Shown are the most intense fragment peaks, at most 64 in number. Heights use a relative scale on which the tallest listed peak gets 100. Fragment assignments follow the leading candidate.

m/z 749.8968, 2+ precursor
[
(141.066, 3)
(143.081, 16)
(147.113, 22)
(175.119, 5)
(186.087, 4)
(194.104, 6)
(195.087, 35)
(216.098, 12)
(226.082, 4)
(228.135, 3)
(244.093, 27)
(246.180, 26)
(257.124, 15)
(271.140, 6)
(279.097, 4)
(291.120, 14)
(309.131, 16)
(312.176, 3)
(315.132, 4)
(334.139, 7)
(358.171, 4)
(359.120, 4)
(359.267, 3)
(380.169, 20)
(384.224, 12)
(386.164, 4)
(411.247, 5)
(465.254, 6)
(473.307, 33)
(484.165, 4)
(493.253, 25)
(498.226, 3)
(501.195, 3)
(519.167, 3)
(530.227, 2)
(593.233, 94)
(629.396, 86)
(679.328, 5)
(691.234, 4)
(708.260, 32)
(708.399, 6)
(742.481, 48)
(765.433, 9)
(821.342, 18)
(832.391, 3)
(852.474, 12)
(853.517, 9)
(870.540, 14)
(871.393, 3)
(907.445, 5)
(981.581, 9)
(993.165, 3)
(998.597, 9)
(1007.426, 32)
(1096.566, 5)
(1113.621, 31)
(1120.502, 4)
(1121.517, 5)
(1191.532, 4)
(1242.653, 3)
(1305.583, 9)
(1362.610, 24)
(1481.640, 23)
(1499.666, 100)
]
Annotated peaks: y1 +K = 147.113, y2 +V = 246.180, y3 +I = 359.267, y4 +N = 473.307, y6 +GV = 629.396, y7 +I = 742.481, y8 +Q = 870.540, y9 +Q = 998.597, y10 +D = 1113.621, b2 +AA = 143.081, b3 +N = 257.124, b4 +E = 386.164, b5 +D = 501.195, y8-NH3 = 853.517, b5-NH3 = 484.165, a4 = 358.171, internal GVN = 271.140, internal ANE = 315.132, internal NED = 359.120, internal IGVN = 384.224
Best candidate: AANEDQQIGVNIVK - 99%
PTMs: none | Mass error: +0.2 ppm | Matched intensity: 36% | From protein: Chaperonin homolog Hsp-60, mitochondrial (hsp-60, P50140) | Protein's organism: Caenorhabditis elegans | Residues the ladder does not order: G9-V10

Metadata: Source species: Caenorhabditis elegans. Sample conditions: material: whole worm lysate, RNA bait pulldown; time: gravid adult; medium: NGM plates with E. coli HB101. The digestion used trypsin. The spectra were recorded on Q Exactive. Processing: isotope clusters collapsed and converted to charge 1; other peaks left as measured.